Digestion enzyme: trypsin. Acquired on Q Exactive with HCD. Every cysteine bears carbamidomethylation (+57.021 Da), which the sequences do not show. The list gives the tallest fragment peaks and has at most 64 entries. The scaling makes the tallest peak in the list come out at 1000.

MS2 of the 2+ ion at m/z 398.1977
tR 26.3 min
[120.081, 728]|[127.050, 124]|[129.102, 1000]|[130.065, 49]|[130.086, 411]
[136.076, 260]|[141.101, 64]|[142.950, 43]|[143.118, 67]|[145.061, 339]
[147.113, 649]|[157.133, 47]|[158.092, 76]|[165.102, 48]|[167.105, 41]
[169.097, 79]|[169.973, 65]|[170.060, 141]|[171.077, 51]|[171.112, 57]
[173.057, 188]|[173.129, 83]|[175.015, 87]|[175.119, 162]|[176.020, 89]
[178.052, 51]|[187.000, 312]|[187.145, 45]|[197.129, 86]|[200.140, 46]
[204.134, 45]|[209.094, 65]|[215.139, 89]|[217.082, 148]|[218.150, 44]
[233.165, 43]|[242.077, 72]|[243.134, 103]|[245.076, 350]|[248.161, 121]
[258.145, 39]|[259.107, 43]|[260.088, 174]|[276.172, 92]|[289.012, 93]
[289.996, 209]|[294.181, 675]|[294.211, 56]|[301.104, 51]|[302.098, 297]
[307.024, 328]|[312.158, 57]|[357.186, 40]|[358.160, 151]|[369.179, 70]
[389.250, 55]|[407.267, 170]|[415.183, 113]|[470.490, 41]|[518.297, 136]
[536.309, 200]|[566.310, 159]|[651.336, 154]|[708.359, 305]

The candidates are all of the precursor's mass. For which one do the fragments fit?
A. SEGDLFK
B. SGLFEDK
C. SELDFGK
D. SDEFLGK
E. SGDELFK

E fits best. b and y ions matched to peaks: 5 for A, 5 for B, 4 for C, 3 for D and 8 for E.

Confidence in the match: confident, 99%
Peak annotations: 120.081 (immonium F), 127.050 (b2-H2O), 129.102 (y1-H2O), 130.086 (y1-NH3), 145.061 (b2), 147.113 (y1), 173.057 (internal GD), 215.139 (internal EL-CO), 217.082 (internal DE-CO), 242.077 (b3-H2O), 243.134 (internal EL), 245.076 (internal DE), 260.088 (b3), 276.172 (y2-H2O), 294.181 (y2), 302.098 (internal GDE), 358.160 (internal DEL), 407.267 (y3), 415.183 (internal GDEL), 518.297 (y4-H2O), 536.309 (y4), 651.336 (y5), 708.359 (y6)